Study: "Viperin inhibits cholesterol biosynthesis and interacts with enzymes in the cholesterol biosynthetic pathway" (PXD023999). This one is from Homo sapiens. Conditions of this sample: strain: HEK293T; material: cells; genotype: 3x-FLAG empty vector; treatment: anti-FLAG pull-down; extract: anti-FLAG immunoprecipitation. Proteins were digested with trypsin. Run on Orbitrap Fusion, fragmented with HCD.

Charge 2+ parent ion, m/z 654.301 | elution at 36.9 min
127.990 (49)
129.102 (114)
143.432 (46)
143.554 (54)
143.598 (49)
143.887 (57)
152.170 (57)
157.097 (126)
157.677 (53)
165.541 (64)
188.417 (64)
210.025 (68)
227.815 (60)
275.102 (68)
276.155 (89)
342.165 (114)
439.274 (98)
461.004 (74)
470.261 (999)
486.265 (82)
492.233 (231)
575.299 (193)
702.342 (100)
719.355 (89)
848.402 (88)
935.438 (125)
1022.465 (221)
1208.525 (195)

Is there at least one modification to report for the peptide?
Modifications to report: none.

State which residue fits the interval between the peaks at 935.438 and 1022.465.
Observed 87.027, residue mass 87.032, matched to serine (S).

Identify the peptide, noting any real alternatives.
VGESSEQVSEEK (99%)

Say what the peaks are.
a2 129.102
b2 157.097
y2 276.155
y4 492.233
y6-NH3 702.342
y6 719.355
y7 848.402
y8 935.438
y9 1022.465
y11 1208.525

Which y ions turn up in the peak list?
y2, y4, y6, y7, y8, y9 and y11.

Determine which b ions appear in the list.
b2.

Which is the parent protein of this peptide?
Zinc finger E-box-binding homeobox 1 (ZEB1, P37275), residues 1109 to 1120.

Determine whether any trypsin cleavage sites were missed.
No missed sites.